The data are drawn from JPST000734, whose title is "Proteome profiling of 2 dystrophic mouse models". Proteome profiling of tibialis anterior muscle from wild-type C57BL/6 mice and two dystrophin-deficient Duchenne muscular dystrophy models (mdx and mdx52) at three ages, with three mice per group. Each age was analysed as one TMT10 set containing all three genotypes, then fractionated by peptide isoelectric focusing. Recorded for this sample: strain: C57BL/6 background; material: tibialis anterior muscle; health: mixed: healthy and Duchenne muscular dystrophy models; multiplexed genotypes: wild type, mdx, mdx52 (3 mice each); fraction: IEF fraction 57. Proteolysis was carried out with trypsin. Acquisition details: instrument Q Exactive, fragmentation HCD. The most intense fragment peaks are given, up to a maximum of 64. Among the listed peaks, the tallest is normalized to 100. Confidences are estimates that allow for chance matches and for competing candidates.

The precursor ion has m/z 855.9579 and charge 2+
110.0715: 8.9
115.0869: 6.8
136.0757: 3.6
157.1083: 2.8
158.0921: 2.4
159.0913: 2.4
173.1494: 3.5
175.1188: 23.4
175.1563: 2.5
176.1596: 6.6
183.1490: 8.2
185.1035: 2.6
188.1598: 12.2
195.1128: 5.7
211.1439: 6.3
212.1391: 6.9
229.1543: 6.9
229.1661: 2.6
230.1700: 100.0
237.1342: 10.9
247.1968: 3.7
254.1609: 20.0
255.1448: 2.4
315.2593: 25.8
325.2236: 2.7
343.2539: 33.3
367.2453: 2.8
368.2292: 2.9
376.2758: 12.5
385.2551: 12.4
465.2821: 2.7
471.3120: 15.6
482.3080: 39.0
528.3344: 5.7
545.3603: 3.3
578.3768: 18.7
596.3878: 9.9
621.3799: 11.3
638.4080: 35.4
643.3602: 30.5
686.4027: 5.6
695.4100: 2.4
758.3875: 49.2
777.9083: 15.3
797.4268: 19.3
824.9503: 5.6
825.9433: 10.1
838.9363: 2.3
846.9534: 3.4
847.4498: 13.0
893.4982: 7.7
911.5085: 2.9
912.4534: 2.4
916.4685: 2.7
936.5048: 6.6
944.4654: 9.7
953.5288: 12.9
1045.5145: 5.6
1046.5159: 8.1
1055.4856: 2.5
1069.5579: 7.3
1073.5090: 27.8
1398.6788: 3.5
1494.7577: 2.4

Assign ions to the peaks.
  175.1188 y1
  385.2551 y3
  638.4080 y5
  953.5288 y7
  343.2539 b1
  471.3120 b2
  528.3344 b3
  643.3602 b4
  758.3875 b5
  944.4654 b6
  1073.5090 b7
  157.1083 y1-H2O
  158.0921 y1-NH3
  367.2453 y3-H2O
  368.2292 y3-NH3
  621.3799 y5-NH3
  936.5048 y7-NH3
  315.2593 a1
  916.4685 a6
  1045.5145 a7
  846.9534 prec-H2O^2+
  847.4498 prec-NH3^2+
  183.1490 PL-CO internal
  211.1439 PL internal
  254.1609 PR internal
  159.0913 Imm-W
  230.1700 intact tag

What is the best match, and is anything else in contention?
[TMT6plex]-IQGDDWEPRPLR
Confidence: 99%
Alternative assignments: none close